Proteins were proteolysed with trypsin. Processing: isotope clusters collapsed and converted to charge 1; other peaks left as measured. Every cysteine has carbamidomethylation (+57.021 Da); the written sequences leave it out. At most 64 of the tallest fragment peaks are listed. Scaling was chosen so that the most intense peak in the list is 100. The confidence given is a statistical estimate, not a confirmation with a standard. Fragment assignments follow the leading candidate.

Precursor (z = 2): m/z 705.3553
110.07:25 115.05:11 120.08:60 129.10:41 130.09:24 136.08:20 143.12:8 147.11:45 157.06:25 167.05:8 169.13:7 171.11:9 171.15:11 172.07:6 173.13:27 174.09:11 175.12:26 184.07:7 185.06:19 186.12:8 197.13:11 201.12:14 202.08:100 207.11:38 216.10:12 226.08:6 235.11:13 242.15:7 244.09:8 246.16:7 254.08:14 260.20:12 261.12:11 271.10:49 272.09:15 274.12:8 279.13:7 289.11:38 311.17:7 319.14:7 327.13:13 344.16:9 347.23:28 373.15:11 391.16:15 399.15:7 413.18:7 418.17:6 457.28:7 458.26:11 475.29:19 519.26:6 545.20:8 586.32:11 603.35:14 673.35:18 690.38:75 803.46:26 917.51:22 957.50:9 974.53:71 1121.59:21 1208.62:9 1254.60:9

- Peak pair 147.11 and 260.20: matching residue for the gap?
  The gap is 113.09, which matches leucine or isoleucine (L/I), residue mass 113.08.

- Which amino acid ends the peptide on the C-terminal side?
  The residue is lysine (K).

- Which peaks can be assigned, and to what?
  147.11,y1 +K
260.20,y2 +I
347.23,y3 +S
475.29,y4 +Q
603.35,y5 +Q
690.38,y6 +S
803.46,y7 +L
917.51,y8 +N
974.53,y9 +G
1121.59,y10 +F
1208.62,y11 +S
202.08,b2 +SN
289.11,b3 +S
129.10,y1-H2O
130.09,y1-NH3
458.26,y4-NH3
586.32,y5-NH3
673.35,y6-NH3
957.50,y9-NH3
184.07,b2-H2O
185.06,b2-NH3
271.10,b3-H2O
272.09,b3-NH3
418.17,b4-H2O
174.09,a2
261.12,a3
172.07,GN internal
173.13,LS-CO internal
201.12,LS internal
207.11,SF-CO internal
216.10,SQ internal
235.11,SF internal
319.14,FGN internal
344.16,SQQ internal
120.08,imm(F)

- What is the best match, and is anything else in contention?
  SNSFGNLSQQSIK (99%)

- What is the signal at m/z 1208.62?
  m/z 1208.62 represents y11, namely the last 11 residues (SFGNLSQQSIK), charge 1+.

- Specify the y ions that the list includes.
  y1, y2, y3, y4, y5, y6, y7, y8, y9, y10 and y11.

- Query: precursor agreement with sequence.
  The theoretical m/z is 705.3546, which gives an error of +1.0 ppm.